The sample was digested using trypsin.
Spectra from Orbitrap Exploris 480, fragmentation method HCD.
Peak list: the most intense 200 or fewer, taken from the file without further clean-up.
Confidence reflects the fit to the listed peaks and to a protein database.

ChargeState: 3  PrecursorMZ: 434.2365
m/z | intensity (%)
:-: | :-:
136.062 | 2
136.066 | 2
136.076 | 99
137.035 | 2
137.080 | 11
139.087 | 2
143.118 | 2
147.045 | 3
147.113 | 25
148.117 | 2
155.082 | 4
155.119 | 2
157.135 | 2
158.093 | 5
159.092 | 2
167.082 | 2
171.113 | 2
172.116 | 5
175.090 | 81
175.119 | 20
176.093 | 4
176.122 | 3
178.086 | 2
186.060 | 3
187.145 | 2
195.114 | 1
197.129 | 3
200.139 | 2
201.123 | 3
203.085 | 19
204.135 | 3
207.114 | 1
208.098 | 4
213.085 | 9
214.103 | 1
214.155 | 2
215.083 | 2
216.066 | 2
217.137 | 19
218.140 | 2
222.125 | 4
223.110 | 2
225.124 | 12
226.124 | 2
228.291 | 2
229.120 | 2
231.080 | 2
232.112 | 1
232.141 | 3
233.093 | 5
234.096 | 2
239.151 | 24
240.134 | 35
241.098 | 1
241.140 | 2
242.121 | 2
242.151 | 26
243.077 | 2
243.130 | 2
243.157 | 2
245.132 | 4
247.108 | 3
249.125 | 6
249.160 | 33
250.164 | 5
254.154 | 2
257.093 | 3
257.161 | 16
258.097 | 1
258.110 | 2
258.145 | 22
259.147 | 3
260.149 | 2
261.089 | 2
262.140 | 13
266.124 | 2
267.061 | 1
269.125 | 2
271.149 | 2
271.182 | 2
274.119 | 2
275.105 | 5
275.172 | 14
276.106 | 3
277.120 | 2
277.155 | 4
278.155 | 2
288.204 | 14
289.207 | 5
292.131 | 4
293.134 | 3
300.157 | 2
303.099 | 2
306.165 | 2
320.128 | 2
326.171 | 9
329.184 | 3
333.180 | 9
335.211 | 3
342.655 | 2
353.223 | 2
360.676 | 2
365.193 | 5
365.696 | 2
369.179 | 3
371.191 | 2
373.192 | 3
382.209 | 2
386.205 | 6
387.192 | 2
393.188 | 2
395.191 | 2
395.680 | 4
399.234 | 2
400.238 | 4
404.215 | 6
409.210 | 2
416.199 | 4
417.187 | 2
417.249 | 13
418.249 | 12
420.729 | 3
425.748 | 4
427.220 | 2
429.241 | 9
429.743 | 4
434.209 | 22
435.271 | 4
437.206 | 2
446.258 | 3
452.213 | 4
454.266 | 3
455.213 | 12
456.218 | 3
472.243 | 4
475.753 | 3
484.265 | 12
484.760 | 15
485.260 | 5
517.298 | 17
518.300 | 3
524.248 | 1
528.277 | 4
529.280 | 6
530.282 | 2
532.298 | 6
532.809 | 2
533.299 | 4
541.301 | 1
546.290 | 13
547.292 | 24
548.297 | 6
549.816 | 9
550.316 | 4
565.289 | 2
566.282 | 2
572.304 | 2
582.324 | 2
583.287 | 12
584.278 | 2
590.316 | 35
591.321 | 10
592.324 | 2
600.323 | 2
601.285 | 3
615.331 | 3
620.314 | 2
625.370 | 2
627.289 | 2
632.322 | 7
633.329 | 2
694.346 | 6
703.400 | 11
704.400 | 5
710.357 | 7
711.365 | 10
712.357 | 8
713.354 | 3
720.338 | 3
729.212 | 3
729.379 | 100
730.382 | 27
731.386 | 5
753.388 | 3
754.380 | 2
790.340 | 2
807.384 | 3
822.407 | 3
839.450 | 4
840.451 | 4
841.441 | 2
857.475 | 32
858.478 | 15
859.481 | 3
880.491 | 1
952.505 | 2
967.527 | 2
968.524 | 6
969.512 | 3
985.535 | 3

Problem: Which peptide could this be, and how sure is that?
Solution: AMLQKPDLEQK
Confidence in the match: very high
Close rivals: nothing close

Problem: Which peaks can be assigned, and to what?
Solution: [(147.113, "y1+"), (148.117, "y1+ 13C"), (175.090, "a2+"), (176.093, "a2+ 13C"), (203.085, "b2+"), (257.161, "y2-H2O+"), (258.145, "y2-NH3+"), (259.147, "y2-NH3+ 13C"), (275.172, "y2+"), (326.171, "internal PDL"), (329.184, "y8+++"), (365.193, "y6++"), (365.696, "y6++ 13C"), (371.191, "internal LEQ"), (373.192, "internal MLQ"), (386.205, "y3-H2O+"), (387.192, "y3-NH3+"), (404.215, "y3+"), (420.729, "y7-NH3++"), (429.241, "y7++"), (429.743, "y7++ 13C"), (454.266, "internal KPDL"), (455.213, "internal PDLE"), (456.218, "internal PDLE 13C"), (484.265, "y8-H2O++"), (484.760, "y8-NH3++"), (485.260, "y8-NH3++ 13C"), (517.298, "y4+"), (518.300, "y4+ 13C"), (541.301, "y9-NH3++"), (549.816, "y9++"), (550.316, "y9++ 13C"), (615.331, "y10++"), (632.322, "y5+"), (633.329, "y5+ 13C"), (711.365, "y6-H2O+"), (712.357, "y6-NH3+"), (713.354, "y6-NH3+ 13C"), (729.379, "y6+"), (730.382, "y6+ 13C"), (731.386, "y6+ 13C2"), (840.451, "y7-NH3+"), (857.475, "y7+"), (858.478, "y7+ 13C"), (859.481, "y7+ 13C2"), (967.527, "y8-H2O+"), (985.535, "y8+")]